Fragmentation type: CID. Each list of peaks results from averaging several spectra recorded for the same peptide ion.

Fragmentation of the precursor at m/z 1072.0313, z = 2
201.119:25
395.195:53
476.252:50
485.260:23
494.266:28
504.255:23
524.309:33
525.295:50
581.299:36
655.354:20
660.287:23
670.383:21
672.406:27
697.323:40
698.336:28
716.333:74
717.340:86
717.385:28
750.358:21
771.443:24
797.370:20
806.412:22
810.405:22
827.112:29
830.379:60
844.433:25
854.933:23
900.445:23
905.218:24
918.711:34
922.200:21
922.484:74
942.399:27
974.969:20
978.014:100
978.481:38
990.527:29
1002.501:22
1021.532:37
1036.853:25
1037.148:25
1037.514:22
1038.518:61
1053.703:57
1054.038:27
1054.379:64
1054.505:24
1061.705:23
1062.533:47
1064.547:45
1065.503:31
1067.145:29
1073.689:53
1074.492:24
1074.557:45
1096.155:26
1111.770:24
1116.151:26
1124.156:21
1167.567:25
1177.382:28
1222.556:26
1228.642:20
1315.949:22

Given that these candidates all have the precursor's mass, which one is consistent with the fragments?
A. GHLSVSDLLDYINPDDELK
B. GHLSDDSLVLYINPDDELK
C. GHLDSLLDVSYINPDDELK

Choice A, GHLSVSDLLDYINPDDELK. A count of matched b and y ions gives 9 for A, 6 for B and 5 for C.

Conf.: near certain, 98%
Assigned peaks:
504.255 → y4
716.333 → y6
830.379 → y7
974.969 → y17^2
395.195 → b4
494.266 → b5
581.299 → b6
922.484 → b9
1037.514 → b10
942.399 → b17^2
698.336 → y6-H2O
476.252 → b5-H2O